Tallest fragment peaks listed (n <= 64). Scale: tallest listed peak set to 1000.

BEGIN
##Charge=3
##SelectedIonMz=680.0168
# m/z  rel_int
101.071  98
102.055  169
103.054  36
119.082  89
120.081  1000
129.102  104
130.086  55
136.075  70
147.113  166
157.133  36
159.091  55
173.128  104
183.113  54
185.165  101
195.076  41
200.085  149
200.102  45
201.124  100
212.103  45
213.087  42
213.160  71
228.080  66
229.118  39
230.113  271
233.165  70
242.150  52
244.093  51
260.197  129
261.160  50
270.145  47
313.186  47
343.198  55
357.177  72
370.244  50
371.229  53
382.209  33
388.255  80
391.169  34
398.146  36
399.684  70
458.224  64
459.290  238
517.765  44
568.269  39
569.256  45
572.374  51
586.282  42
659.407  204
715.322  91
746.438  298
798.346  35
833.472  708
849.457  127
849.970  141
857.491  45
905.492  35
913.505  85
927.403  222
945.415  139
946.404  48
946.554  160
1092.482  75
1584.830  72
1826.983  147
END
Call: TQLDQETEFLSSSIAQLK
Estimated confidence: very strong
Other candidates: none
Mass error: +1.0 ppm; Share of listed intensity explained: 76%; Bond coverage: 15 of 17; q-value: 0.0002; Observed mass: 2037.029 Da; Residues the ladder does not order: T1-Q2, T7-E8
Interpreted peaks: Imm-Q 101.071 | Imm-E 102.055 | Imm-F 120.081 | y1-H2O 129.102 | y1-NH3 130.086 | y1 147.113 | internal LS-CO 173.128 | internal LS-H2O 183.113 | internal AQ 200.102 | internal LS 201.124 | b2-H2O 212.103 | b2-NH3 213.087 | internal LD 229.118 | b2 230.113 | internal FL-CO 233.165 | internal QL 242.150 | internal DQ 244.093 | y2 260.197 | internal FL 261.160 | internal IAQ 313.186 | b3 343.198 | internal QLD 357.177 | y3-H2O 370.244 | y3-NH3 371.229 | y3 388.255 | b4 458.224 | y4 459.290 | b5-H2O 568.269 | b5-NH3 569.256 | y5 572.374 | b5 586.282 | y6 659.407 | b6 715.322 | y7 746.438 | y8 833.472 | b8-H2O 927.403 | b8 945.415 | y9 946.554 | b9 1092.482

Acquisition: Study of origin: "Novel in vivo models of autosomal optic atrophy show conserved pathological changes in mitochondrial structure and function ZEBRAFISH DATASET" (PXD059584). The sample was taken from Danio rerio. Sample conditions: material: larval heads. Digest: trypsin. MS used: Q Exactive. Fragment m/z values are singly charged equivalents where a charge could be assigned, and as recorded otherwise.